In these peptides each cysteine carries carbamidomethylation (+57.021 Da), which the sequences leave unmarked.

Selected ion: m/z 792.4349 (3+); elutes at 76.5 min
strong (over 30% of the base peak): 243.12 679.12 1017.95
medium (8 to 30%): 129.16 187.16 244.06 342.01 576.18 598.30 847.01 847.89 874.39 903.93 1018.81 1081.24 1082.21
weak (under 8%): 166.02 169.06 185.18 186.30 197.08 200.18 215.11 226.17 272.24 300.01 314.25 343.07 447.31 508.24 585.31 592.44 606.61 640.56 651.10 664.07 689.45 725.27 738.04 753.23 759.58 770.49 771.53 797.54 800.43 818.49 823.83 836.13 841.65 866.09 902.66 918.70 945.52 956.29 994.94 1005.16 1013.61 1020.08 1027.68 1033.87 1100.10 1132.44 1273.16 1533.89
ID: (+43.01)-AAGVPMIIAINKIDKPDANPQR
Conf.: low, 40%
Could also be: none found
Precursor neutral mass: 2374.283 Da
Ions assigned:
- b2, 186.30
- a3, 215.11
- b3, 243.12
- y5, 585.31
- y18+++, 679.12
- y7, 797.54
- y15++, 847.01
- y16++, 903.93
- y18++, 1017.95

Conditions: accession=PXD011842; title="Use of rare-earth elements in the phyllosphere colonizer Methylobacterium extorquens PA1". The sample material stems from Methylorubrum extorquens PA1. Experimental condition: strain: PA1; material: bacterial cells. Enzymatic digestion was performed using trypsin. How were the spectra acquired? On Orbitrap Fusion, using HCD. Fragments were measured at unit resolution, so match them within 0.5 m/z.